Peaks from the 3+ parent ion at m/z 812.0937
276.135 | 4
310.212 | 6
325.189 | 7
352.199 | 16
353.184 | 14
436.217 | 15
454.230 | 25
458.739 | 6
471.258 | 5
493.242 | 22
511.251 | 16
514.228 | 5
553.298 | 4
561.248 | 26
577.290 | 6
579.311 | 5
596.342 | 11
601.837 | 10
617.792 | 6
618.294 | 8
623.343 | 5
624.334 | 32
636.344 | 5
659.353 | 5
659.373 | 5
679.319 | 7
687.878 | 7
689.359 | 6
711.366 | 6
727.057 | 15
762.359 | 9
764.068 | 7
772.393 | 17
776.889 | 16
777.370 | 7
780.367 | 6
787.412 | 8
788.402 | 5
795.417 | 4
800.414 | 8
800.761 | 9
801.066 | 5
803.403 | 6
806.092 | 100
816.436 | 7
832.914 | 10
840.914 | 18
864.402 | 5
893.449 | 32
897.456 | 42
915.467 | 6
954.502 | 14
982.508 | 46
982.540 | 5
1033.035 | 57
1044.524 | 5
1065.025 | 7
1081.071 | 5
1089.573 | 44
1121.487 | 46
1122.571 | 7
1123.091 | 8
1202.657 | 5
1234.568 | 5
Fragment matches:
ion	m/z
y(5)	659.353
y(6)	787.412
y(7)	915.467
y(11)++	711.366
y(12)++	776.889
y(13)++	840.914
y(14)++	897.456
y(16)++	982.508
y(17)++	1033.035
y(18)++	1089.573
b(4)	471.258
y(18)-NH3++	1081.071
b(3)-H2O	352.199
b(3)-NH3	353.184
b(4)-NH3	454.230
b(5)-NH3	511.251
b(6)-H2O	623.343
b(6)-NH3	624.334
p-H2O+++	806.092
Suggested sequence: QQITGIIQMHLQQQQQQQQK
Match probability: 0.99
Competing matches: none
Elemental formula: C102H172N34O33S

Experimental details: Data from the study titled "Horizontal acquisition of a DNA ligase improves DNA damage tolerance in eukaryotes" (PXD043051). Organism: Adineta vaga. Recorded for this sample: material: whole animal soluble protein extract. Digestion protease: trypsin. The data come from timsTOF Pro.